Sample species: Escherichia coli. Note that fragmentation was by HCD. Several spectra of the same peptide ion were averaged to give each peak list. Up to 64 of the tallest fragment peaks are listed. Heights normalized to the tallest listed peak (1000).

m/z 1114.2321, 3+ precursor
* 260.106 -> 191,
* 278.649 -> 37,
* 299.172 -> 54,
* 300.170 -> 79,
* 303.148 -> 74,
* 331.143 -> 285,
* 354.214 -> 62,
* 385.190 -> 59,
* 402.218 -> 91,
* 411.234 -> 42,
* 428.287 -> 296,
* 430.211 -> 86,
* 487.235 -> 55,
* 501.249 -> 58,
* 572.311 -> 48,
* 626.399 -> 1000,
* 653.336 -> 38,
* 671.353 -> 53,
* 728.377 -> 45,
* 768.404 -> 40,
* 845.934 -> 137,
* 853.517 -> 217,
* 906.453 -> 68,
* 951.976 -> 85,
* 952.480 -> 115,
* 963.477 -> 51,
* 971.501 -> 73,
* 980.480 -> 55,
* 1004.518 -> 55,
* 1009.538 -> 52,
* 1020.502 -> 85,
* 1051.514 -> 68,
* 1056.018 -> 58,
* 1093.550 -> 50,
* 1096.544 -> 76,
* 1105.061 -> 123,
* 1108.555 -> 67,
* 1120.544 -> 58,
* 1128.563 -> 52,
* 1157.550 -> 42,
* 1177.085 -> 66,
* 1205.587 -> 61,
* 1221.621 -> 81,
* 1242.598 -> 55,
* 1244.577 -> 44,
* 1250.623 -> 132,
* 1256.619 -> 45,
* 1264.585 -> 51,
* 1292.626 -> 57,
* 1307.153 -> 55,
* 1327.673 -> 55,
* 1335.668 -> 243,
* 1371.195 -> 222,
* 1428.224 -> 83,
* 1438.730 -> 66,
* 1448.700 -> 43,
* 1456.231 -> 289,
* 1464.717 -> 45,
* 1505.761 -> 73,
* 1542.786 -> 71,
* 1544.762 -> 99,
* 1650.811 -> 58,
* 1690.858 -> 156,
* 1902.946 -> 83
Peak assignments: y4 = 428.287, y9 = 853.517, y11 = 1128.563, y13 = 1327.673, y16 = 1690.858, y16^2 = 845.934, y18 = 1902.946, y18^2 = 951.976, y19^2 = 1020.502, y20^2 = 1056.018, y21^2 = 1120.544, y22^2 = 1177.085, y23^2 = 1250.623, y24^2 = 1307.153, y25^2 = 1335.668, y26^2 = 1371.195, y28^2 = 1456.231, b3 = 260.106, b4 = 331.143, b5 = 430.211, b6 = 487.235, b8 = 671.353, b9 = 728.377, b15 = 1438.730, b16^2 = 768.404, b17 = 1650.811, b24^2 = 1244.577, b30^2 = 1505.761, b8-18 = 653.336, b25-17^2 = 1264.585, b29-17^2 = 1448.700, a4 = 303.148, a5 = 402.218, precursor-17^3 = 1108.555, internal GLAG = 299.172, y18^2+i = 952.480
Likeliest peptide: AGMAVGLAGLFIEAHPDPEHAKC[Carbamidomethyl]DGPSALPLAK (confident)
Mods: carbamidomethylation on C23
Matched intensity: 59%
Protein: 2-dehydro-3-deoxyphosphooctonate aldolase (kdsA, P0A715)
Position in protein: 227-259
Residues whose order the peaks leave open: A1-M3, P18-H20, A21-K22, C23-D24, G25-L29, L31-K33